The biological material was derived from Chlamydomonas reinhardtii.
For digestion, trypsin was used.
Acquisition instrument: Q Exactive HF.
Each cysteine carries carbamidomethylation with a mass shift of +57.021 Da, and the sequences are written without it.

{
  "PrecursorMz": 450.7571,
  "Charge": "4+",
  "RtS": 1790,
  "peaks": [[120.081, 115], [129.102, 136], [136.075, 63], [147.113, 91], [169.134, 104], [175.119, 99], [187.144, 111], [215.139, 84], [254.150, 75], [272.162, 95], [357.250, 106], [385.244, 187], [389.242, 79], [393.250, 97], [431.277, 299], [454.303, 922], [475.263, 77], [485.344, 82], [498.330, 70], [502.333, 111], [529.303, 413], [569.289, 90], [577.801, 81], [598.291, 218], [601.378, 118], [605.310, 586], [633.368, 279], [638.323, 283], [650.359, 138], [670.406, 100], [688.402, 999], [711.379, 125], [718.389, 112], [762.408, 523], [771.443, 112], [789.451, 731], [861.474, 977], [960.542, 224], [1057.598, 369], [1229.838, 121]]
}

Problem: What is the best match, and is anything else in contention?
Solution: LSALIMNPVVESDKKR
Posterior probability: 0.99
Other candidates: none close

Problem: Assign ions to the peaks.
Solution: 175.119 is y1; 633.368 is y5; 762.408 is y6; 861.474 is y7; 960.542 is y8; 1057.598 is y9; 529.303 is y9++; 272.162 is b3; 385.244 is b4; 498.330 is b5; 254.150 is b3-H2O; 357.250 is a4